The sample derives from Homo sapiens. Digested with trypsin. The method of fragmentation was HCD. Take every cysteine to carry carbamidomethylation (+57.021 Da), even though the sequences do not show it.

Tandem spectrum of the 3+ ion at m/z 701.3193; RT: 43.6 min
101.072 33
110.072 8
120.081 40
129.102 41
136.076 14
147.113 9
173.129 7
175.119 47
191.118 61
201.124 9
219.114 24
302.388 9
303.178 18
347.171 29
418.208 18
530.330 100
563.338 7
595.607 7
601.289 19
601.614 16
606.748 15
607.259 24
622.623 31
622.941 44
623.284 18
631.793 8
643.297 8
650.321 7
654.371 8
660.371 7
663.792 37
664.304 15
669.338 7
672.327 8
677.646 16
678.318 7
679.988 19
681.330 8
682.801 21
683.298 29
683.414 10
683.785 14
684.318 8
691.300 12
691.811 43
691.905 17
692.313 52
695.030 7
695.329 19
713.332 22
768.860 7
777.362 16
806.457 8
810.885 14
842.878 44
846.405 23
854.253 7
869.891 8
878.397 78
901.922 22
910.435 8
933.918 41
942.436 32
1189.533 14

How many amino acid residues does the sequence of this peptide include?
The peptide has 18 residues.

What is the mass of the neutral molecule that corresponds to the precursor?
(m/z − 1.00728) × 3 = 2100.936 Da.

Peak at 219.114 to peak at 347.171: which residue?
Peak-to-peak difference 128.057; matches glutamine (Q), residue mass 128.059.

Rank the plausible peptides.
1. AFQAMQVHCNNM[+15.9949]HTLGAR: very strong, 99%

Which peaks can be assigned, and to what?
- 175.12: y1
- 303.18: y3
- 654.37: y6
- 1189.53: y10
- 663.79: y11++
- 713.33: y12++
- 777.36: y13++
- 842.88: y14++
- 878.40: y15++
- 942.44: y16++
- 677.65: y17+++
- 219.11: b2
- 347.17: b3
- 418.21: b4
- 631.79: y11-CH4SO++
- 681.33: y12-CH4SO++
- 810.89: y14-CH4SO++
- 846.41: y15-CH4SO++
- 869.89: y15-NH3++
- 933.92: y16-NH3++
- 191.12: a2
- 679.99: precursor-CH4SO+++
- 695.33: precursor-H2O+++
- 101.07: imm. Q
- 110.07: imm. H
- 120.08: imm. F